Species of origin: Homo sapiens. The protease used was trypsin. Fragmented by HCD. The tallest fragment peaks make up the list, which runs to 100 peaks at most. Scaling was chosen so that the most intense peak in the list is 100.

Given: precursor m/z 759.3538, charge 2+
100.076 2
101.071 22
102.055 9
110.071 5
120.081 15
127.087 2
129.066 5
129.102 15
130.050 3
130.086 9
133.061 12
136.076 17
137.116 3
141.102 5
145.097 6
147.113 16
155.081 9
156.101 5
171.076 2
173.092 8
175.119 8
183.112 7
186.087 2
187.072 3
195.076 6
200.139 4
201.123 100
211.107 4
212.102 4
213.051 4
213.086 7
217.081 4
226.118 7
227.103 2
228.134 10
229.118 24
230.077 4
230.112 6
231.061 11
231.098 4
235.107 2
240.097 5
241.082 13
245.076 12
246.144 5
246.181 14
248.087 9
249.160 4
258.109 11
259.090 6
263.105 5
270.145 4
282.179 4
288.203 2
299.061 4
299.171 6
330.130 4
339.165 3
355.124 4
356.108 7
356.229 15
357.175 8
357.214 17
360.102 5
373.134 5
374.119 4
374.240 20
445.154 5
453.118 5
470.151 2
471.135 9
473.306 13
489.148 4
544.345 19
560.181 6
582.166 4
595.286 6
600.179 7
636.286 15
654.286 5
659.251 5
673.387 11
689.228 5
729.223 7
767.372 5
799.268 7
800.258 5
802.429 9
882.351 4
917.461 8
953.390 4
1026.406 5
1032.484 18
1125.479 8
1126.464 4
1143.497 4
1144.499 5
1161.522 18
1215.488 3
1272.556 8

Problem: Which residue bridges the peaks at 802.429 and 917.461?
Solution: Between the peaks lies a gap of 115.032, matching aspartate (D), for which the residue mass is 115.027.

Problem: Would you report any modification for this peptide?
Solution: The answer is yes: deamidation on N5.

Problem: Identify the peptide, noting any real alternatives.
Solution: DIQEN[Deamidated]DEEAVQVK - 0.99

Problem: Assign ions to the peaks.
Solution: 101.071: imm Q | 102.055: imm E | 129.102: y1-H2O | 130.086: y1-NH3 | 147.113: y1 | 200.139: internal-VQ-CO | 201.123: a2 | 211.107: b2-H2O | 217.081: internal-EN[Deamidated]-CO | 228.134: internal-VQ | 229.118: b2 | 230.112: internal-QE-CO | 231.061: internal-N[Deamidated]D | 231.098: internal-EE-CO | 240.097: internal-QE-H2O | 241.082: internal-EE-H2O | 245.076: internal-EN[Deamidated] | 246.181: y2 | 258.109: internal-QE | 259.090: internal-EE | 299.171: internal-AVQ | 330.130: internal-EEA | 339.165: b3-H2O | 355.124: internal-QEN[Deamidated]-H2O | 356.108: internal-DEE-H2O | 356.229: y3-H2O | 357.175: b3 | 357.214: y3-NH3 | 360.102: internal-EN[Deamidated]D | 373.134: internal-QEN[Deamidated] | 374.119: internal-DEE | 374.240: y3 | 445.154: internal-DEEA | 473.306: y4 | 489.148: internal-EN[Deamidated]DE | 544.345: y5 | 636.286: y11-H2O²⁺ | 673.387: y6 | 802.429: y7 | 917.461: y8 | 1032.484: y9 | 1144.499: y10-NH3 | 1161.522: y10 | 1272.556: y11-NH3